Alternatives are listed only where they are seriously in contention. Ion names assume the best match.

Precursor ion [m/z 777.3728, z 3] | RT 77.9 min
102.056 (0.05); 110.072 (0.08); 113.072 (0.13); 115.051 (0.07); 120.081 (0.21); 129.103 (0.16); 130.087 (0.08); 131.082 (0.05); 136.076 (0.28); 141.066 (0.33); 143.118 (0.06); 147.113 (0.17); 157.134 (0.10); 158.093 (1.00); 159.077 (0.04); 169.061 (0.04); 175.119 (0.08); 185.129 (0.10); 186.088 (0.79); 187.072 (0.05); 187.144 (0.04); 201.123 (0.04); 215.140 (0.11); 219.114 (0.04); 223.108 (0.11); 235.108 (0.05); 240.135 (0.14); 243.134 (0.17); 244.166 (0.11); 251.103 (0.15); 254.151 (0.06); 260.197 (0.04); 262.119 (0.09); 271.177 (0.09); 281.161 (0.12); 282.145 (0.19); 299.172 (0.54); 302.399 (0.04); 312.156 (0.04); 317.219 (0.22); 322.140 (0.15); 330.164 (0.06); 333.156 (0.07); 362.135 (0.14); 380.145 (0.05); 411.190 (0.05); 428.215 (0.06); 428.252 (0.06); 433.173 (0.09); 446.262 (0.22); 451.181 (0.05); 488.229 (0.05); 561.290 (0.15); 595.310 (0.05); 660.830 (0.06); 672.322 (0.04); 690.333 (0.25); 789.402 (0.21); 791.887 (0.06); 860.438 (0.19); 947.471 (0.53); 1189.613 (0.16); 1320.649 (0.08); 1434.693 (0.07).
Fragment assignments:
147.113  y(1)
260.197  y(2)
317.219  y(3)
446.262  y(4)
561.290  y(5)
690.333  y(6)
789.402  y(7)
860.438  y(8)
947.471  y(9)
1189.613  y(10)
595.310  y(10)²⁺
1320.649  y(11)
660.830  y(11)²⁺
1434.693  y(12)
186.088  b(2)
299.172  b(3)
428.215  b(4)
129.103  y(1)-H2O
130.087  y(1)-NH3
428.252  y(4)-H2O
672.322  y(6)-H2O
169.061  b(2)-NH3
281.161  b(3)-H2O
282.145  b(3)-NH3
411.190  b(4)-NH3
158.093  a(2)
271.177  a(3)
131.082  int(SA-CO)
141.066  int(SA-H2O)
157.134  int(AL-CO)
159.077  int(SA)
185.129  int(AL)
187.072  int(EG)
215.140  int(LE-CO)
219.114  int(AF)
223.108  int(SY-CO)
235.108  int(YA)
243.134  int(LE)
251.103  int(SY)
262.119  int(FN)
322.140  int(SYA)
333.156  int(AFN)
362.135  int(ESY-H2O)
380.145  int(ESY)
451.181  int(ESYA)
488.229  int(NMK(gg))
102.056  immonium E
120.081  immonium F
136.076  immonium Y
Putative IDs:
1. NALESYAFNMK(gg)SAVEDEGLK (confident)
Calculated mass: 2329.0896 Da; Matched intensity: 88%; Source protein: Heat shock 70 kDa protein 1A (HSPA1A, P0DMV8); Position in protein: 540-559; Organism: Homo sapiens; Residues whose order the peaks leave open: N1-A2, S5-F8

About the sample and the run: organism=Homo sapiens. Recorded for this sample: strain: U2OS; material: cells; treatment: MG132 (proteasome inhibitor); dose: 10 µM; time: 4 h; medium: DMEM with 10% fetal bovine serum; extract: diGly (K-ε-GG) antibody enrichment; fraction: pool P1. Digestion protease: trypsin. Instrument and fragmentation method: Q Exactive, HCD.